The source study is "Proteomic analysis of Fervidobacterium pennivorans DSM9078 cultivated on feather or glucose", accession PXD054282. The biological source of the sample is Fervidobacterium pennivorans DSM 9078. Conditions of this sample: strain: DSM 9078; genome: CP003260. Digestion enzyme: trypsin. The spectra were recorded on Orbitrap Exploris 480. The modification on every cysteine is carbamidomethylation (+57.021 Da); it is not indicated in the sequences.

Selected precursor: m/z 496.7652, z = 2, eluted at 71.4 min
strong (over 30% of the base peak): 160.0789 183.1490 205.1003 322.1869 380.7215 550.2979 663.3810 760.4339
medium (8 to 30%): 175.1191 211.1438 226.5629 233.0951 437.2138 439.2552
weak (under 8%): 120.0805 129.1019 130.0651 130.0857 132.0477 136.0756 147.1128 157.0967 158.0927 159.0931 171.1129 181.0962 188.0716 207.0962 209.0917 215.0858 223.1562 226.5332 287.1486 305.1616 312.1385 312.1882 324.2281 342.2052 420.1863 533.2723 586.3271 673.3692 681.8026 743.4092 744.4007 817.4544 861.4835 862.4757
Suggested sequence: MTPLIDFR
Est. probability: 99%
Runners-up: n/a
Modifications: none
Molecular formula: C45H73N11O12S
Calculated mass: 991.5161 Da
Precursor error: -0.2 ppm
Share of listed intensity explained: 79%
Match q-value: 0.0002
Protein match: Dehydrogenase (Ferpe_0972, H9UC39)
Protein's organism: Fervidobacterium pennivorans
Measured neutral mass: 991.516 Da
Peaks accounted for:
y1 +R 175.1191
y2 +F 322.1869
y3 +D 437.2138
y4 +I 550.2979
y5 +L 663.3810
y6 +P 760.4339
y6++ 380.7215
y7 +T 861.4835
b2 +MT 233.0951
y1-NH3 158.0927
y2-NH3 305.1616
y3-NH3 420.1863
y4-NH3 533.2723
y6-NH3 743.4092
b2-H2O 215.0858
b3-H2O 312.1385
a2 205.1003
int(PL-CO) 183.1490
int(PL) 211.1438
int(PLI) 324.2281
int(PLID) 439.2552
int(PLIDF) 586.3271
imm F 120.0805